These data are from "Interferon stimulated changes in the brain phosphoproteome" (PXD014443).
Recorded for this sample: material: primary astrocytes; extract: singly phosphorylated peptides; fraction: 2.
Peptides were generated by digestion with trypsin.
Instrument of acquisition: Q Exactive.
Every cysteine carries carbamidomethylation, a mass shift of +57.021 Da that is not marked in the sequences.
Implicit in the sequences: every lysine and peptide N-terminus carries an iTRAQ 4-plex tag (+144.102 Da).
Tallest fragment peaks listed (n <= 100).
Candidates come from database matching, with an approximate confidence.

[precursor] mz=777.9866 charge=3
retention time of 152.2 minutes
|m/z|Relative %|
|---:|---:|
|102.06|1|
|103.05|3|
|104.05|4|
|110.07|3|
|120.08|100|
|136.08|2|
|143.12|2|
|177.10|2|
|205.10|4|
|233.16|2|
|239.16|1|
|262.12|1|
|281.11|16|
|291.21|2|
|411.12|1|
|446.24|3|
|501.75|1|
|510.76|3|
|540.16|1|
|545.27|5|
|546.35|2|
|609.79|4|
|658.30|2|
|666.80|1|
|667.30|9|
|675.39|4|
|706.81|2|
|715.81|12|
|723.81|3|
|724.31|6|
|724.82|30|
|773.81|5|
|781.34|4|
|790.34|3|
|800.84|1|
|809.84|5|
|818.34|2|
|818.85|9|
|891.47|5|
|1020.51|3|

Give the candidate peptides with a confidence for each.
KEESEES(+79.97)EDDMGFGLFD
ID confidence: 99%

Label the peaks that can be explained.
102.06: imm. E; 104.05: imm. M; 120.08: imm. F; 177.10: internal-GF-CO; 205.10: internal-GF; 262.12: internal-GFG; 281.11: y2; 446.24: b5++; 501.75: b6-H2O++; 510.76: b6++; 545.27: b7-H3PO4++; 546.35: b2; 609.79: b8-H3PO4++; 667.30: b9-H3PO4++; 675.39: b3; 724.82: b10-H3PO4++; 773.81: b10++; 790.34: b11-H3PO4++; 818.85: b12-H3PO4++; 891.47: b5; 1020.51: b6

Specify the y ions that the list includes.
y2.